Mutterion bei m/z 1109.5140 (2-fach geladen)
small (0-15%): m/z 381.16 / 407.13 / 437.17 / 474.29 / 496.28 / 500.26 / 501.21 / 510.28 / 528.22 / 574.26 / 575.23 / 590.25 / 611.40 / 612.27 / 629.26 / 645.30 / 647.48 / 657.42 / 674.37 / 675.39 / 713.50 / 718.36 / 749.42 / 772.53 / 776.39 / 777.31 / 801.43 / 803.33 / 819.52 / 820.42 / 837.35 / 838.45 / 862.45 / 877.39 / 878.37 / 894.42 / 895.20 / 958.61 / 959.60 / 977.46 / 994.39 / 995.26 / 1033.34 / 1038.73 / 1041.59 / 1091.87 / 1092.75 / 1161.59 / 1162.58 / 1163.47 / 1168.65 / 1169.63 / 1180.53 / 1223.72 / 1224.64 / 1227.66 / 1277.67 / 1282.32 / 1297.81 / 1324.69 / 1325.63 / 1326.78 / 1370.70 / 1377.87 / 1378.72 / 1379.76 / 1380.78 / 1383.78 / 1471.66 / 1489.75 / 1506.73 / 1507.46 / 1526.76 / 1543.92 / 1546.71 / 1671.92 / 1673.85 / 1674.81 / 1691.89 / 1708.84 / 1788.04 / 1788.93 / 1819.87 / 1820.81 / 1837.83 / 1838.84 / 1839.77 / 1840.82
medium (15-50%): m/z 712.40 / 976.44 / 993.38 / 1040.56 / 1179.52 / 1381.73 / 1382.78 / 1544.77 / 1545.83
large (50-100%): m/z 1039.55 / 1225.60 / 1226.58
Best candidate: VMAENEYGVGEPTETTEPVR[+10.0083] (prob. 99%)
PTMs: a heavy SILAC label on R20
Chemical formula: C87[13C]6H146N20[15N]4O36S
Calculated monoisotopic mass: 2217.0135 Da
Precursor error: -0.0 ppm
Bond coverage: 11 of 19
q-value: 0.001
From protein: Titin (Ttn, A2ASS6)
Taxon: Mus musculus
Observed mass: 2217.013 Da
Order not shown by the fragments: V1-N5, P12-E14, P18-R20
Peaks accounted for:
381.16	y(3)
510.28	y(4)
528.22	b(5)-NH3
611.40	y(5)
612.27	y(5) isotope
657.42	b(6)-NH3
674.37	b(6)
675.39	b(6) isotope
712.40	y(6)
713.50	y(6) isotope
820.42	b(7)-NH3
837.35	b(7)
838.45	b(7) isotope
877.39	b(8)-NH3
894.42	b(8)
976.44	b(9)-NH3
977.46	b(9)-NH3 isotope
993.38	b(9)
994.39	b(9) isotope
1039.55	y(9)
1040.56	y(9) isotope
1161.59	b(11)-H2O
1162.58	b(11)-NH3
1163.47	b(11)-NH3 isotope
1168.65	y(10)
1169.63	y(10) isotope
1179.52	b(11)
1180.53	b(11) isotope
1225.60	y(11)
1226.58	y(11) isotope
1324.69	y(12)
1325.63	y(12) isotope
1381.73	y(13)
1382.78	y(13) isotope
1506.73	b(14)
1526.76	y(14)-H2O
1544.77	y(14)
1545.83	y(14) isotope
1673.85	y(15)
1708.84	b(16)
1819.87	b(17)-H2O
1837.83	b(17)
1838.84	b(17) isotope

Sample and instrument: Species: Mus musculus. Triple SILAC C2 myotubes with electrical pulse stimulation for 4 h, 50 µM biotin for 24 h, lysates mixed 1:1:1, streptavidin bead capture, on-bead trypsin digestion, nano-RPLC C18 on LTQ Orbitrap Elite with CID. Recorded for this sample: strain: C2; material: myotubes; treatment: electrical pulse stimulation 4 h; time: differentiation day 4; extract: streptavidin pull-down of biotinylated proteins; mixed conditions: BirA* control, BirA*-FLNc d18-21 with biotin, BirA*-FLNc d18-21 without biotin. Peptides were produced with trypsin as the protease. Spectrometer: LTQ Orbitrap Elite. Low-resolution MS/MS; allow 0.5 m/z on fragment masses.